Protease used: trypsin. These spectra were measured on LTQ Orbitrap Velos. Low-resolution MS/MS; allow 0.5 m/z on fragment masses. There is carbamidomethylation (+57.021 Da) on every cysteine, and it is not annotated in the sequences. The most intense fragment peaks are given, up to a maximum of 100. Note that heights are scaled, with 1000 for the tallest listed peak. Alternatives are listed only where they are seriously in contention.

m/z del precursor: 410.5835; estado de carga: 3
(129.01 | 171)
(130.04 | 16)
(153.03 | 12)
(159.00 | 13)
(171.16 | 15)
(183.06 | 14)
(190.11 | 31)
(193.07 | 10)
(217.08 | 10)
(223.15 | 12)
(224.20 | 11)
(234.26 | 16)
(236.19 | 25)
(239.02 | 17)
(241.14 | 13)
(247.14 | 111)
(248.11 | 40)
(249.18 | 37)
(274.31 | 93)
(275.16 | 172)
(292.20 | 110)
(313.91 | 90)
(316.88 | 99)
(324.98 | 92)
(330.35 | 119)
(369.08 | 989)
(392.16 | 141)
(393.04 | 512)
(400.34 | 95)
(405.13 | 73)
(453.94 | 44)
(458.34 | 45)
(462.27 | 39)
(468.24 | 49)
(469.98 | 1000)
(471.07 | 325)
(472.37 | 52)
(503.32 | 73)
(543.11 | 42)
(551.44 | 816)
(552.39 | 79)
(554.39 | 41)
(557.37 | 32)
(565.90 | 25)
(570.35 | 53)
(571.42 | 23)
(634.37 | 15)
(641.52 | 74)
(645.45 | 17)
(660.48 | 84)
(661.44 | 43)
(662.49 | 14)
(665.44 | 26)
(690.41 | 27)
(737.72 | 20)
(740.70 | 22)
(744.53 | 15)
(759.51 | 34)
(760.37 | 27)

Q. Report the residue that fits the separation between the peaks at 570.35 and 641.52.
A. Gap: 71.17 | Match: alanine (A) | Residue mass: 71.04

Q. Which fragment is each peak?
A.
* 400.34 = y3 +KPR
* 570.35 = y5 +VA
* 641.52 = y6 +A
* 740.70 = y7 +V
* 469.98 = y9 2+ +PT
* 313.91 = y9 3+
* 551.44 = y10 2+ +Y
* 292.20 = b2 +KY
* 660.48 = b6
* 759.51 = b7 +V
* 274.31 = b2-H2O
* 275.16 = b2-NH3
* 472.37 = b4-H2O
* 661.44 = b6 isotope

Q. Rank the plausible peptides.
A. KYPTVAVAKPR, very high, 99%